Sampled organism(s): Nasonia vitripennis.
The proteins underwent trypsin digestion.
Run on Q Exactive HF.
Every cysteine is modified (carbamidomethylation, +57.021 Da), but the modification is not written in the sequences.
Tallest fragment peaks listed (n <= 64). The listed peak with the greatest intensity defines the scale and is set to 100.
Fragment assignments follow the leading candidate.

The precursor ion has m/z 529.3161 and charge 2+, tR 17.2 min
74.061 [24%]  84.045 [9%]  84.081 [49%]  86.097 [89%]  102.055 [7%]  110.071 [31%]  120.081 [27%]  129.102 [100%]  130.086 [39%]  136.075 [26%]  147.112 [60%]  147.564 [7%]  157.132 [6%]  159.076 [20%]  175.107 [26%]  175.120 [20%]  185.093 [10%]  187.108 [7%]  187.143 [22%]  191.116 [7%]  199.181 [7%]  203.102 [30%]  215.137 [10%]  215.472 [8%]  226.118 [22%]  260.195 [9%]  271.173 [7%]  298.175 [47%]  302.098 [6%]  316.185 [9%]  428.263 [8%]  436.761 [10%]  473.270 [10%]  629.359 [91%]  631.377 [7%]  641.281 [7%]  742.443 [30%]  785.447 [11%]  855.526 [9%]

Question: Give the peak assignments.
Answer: 74.061: a1 | 84.045: E-H2O immonium | 84.081: K-NH3 immonium | 86.097: L/I immonium | 102.055: E immonium | 129.102: y1-H2O | 130.086: y1-NH3 | 147.112: y1 | 175.107: a2 | 185.093: b2-H2O | 187.143: TI-CO internal | 203.102: b2 | 215.137: TI internal | 226.118: PQ internal | 298.175: b3-H2O | 316.185: b3 | 428.263: y7 2+ | 629.359: y5 | 742.443: y6 | 855.526: y7

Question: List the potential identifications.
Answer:
* TTILPQKEK (confidence 0.99)

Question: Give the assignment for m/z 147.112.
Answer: The ion y1 gives the peak at m/z 147.112; it corresponds to the last residue (K), charge 1+.

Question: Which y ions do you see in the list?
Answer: y1, y5, y6 and y7.

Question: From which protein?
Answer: alanine transaminase (A0A7M7GC84), residues 527 to 535.

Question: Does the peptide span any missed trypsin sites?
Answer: 1 skipped, after K7.